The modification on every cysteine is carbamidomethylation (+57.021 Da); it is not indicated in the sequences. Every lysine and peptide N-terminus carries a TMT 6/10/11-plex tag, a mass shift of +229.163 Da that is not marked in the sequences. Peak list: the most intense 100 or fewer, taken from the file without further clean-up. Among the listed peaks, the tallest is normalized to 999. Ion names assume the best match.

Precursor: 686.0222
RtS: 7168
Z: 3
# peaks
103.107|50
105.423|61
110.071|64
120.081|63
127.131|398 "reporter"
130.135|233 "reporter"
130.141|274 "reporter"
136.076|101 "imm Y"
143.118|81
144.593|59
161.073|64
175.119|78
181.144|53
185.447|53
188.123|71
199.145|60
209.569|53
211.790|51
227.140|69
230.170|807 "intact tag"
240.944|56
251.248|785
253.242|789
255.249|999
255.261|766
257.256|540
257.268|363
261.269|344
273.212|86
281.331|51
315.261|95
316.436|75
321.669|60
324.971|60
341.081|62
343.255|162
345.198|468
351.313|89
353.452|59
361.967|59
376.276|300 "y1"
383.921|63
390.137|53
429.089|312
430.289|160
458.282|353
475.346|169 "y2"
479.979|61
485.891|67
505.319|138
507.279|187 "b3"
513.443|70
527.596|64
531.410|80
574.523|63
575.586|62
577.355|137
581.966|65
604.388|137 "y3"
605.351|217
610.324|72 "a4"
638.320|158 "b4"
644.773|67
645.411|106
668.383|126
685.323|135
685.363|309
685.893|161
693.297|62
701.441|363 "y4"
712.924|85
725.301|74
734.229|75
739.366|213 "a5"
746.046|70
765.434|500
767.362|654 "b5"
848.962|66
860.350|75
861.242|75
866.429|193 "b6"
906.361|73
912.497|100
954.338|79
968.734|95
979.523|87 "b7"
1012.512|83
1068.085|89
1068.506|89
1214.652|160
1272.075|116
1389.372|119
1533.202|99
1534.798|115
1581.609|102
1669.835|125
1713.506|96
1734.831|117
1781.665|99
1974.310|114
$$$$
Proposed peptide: GGYMEVINM(ox)DPEVK
Assignment confidence: fairly confident
Modifications: oxidation on M9
Elemental formula: C84[13C]8H148N18[15N]2O28S2
Mass error: +1.2 ppm
Share of listed intensity explained: 25%
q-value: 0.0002
Protein: alanine transaminase (A0A3Q2CKY3)
Protein's organism: Cyprinodon variegatus
Measured neutral mass: 2055.045 Da

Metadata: Source organism: Cyprinodon variegatus. The sample: run type: fraction series; material: liver; sex: male; TMT mix: 5 ethinyl estradiol 100 ng/L pools and 5 solvent control (DMSO) pools; time: 7 days exposure. Proteolysis was carried out with trypsin. Instrument used: LTQ Orbitrap Elite.